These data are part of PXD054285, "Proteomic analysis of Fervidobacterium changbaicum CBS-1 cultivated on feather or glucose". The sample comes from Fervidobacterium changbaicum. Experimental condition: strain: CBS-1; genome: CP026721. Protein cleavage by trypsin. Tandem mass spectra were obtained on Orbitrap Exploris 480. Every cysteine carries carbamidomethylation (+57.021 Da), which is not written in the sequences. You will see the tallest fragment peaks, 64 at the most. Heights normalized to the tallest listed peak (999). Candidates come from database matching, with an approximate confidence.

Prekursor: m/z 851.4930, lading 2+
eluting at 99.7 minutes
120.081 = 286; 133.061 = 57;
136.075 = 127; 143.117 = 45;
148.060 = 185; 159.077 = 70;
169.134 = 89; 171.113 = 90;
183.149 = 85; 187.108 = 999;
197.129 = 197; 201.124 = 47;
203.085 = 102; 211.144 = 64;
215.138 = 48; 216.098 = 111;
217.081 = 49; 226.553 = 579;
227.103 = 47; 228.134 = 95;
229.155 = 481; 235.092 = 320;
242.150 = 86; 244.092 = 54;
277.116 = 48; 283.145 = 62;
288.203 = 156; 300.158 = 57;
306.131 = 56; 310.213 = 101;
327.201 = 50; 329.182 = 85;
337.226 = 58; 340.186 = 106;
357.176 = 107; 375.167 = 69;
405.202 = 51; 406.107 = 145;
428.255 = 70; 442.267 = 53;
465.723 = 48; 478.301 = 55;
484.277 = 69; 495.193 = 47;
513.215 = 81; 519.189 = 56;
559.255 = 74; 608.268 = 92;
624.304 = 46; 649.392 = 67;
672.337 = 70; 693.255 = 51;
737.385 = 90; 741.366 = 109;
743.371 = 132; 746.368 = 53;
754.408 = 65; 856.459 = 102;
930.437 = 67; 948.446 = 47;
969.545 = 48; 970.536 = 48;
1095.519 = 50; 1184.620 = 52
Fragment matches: {"y2 +PA": 187.108, "b8": 754.408, "b7-NH3": 624.304, "b8-NH3": 737.385}
Peptide call: GNVGIAEILPEIPVIPA
Probability: 50%